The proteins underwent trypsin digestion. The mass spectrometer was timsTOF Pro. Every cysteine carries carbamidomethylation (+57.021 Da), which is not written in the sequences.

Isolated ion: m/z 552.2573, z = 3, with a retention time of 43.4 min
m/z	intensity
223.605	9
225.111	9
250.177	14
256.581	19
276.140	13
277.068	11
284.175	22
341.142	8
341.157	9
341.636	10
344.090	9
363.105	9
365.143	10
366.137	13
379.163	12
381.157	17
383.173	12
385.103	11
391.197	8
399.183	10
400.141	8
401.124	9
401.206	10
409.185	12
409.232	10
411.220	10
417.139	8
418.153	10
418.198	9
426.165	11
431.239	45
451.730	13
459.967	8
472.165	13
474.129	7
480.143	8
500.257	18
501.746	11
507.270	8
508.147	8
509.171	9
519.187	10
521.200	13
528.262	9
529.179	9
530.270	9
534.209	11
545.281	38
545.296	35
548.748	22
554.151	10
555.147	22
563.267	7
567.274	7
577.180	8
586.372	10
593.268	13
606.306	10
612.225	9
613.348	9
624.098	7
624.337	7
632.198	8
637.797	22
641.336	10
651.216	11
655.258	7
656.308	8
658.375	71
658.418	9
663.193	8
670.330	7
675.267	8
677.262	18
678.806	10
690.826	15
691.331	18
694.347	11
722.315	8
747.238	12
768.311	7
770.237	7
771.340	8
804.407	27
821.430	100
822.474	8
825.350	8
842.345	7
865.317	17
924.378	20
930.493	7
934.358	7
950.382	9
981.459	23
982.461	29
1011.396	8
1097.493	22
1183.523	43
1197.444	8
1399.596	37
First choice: IAADTSDCYLNFHK (confident)
PTMs: only the fixed ones | Formula: C72H107N19O24S | Error: +2.6 ppm | Bond coverage: 10 of 13 | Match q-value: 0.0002 | Protein match: Cholesteryl ester transfer protein (LOC116048675, A0A8D0B0U5) | Residues: 162-175 | Stretches of unproven order: D4-T5, H13-K14
Peaks accounted for: 284.175: y2+ +HK | 431.239: y3+ +F | 545.281: y4+ +N | 658.375: y5+ +L | 821.430: y6+ +Y | 411.220: y6++ | 981.459: y7+ +C | 548.748: y8++ +D | 1183.523: y9+ +S | 1399.596: y11+ +DT | 771.340: y13++ +AA | 528.262: y4-NH3+ | 641.336: y5-NH3+ | 804.407: y6-NH3+ | 391.197: internal YLN